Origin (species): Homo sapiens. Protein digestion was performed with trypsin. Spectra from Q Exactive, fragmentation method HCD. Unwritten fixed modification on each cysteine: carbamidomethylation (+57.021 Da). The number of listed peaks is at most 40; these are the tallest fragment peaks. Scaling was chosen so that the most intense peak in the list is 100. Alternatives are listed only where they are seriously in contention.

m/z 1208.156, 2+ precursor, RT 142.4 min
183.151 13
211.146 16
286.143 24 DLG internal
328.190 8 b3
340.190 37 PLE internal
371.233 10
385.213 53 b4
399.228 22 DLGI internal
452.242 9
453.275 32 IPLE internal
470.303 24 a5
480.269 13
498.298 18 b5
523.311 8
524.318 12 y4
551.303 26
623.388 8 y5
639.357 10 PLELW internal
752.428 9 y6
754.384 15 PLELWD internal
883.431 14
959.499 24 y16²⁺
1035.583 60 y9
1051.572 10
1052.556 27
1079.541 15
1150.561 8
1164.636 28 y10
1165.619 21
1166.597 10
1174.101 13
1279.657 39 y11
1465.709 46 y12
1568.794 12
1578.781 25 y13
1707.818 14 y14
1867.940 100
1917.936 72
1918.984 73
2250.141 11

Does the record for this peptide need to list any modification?
No, there is none to report.

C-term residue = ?
Lysine, K.

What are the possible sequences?
VDLGIPLELWDEPSVEVTYLK [99%]

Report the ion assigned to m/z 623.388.
Peak m/z 623.388 -> y5: the last 5 residues (VTYLK), charge 1+.

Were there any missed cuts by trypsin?
No missed sites.

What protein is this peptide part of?
Protein canopy homolog 4 (CNPY4, Q8N129), residues 133 to 153.

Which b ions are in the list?
b3, b4 and b5.